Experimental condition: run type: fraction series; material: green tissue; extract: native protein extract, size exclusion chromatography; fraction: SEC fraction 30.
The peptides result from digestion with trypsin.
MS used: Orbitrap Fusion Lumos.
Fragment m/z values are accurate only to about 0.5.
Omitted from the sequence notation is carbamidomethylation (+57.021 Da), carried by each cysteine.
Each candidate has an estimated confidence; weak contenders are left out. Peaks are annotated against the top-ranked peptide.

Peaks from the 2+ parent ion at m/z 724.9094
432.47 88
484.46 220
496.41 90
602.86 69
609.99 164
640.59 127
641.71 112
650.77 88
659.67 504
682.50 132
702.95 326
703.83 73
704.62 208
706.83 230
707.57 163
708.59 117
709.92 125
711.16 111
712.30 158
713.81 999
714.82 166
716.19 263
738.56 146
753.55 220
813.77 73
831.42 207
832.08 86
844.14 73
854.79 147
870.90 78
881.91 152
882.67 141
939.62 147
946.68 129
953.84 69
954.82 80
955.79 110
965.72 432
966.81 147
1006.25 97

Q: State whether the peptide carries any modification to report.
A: No, there is none to report.

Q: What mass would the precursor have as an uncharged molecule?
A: In daltons, 1447.804, from (m/z − 1.00728) × 2.

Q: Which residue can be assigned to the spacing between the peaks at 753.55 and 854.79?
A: The gap equals 101.24 and corresponds to threonine (T), which has a residue mass of 101.05.

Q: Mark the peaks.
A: 484.46 (y(5)), 640.59 (y(6)), 753.55 (y(7)), 854.79 (y(8)), 953.84 (y(9)), 496.41 (b(5)), 965.72 (b(9)), 659.67 (b(13)(2+)), 716.19 (precursor-18(2+)), 966.81 (b(9) isotope)

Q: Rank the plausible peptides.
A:
* SSTGYVTLRPAALL (confidence 99%)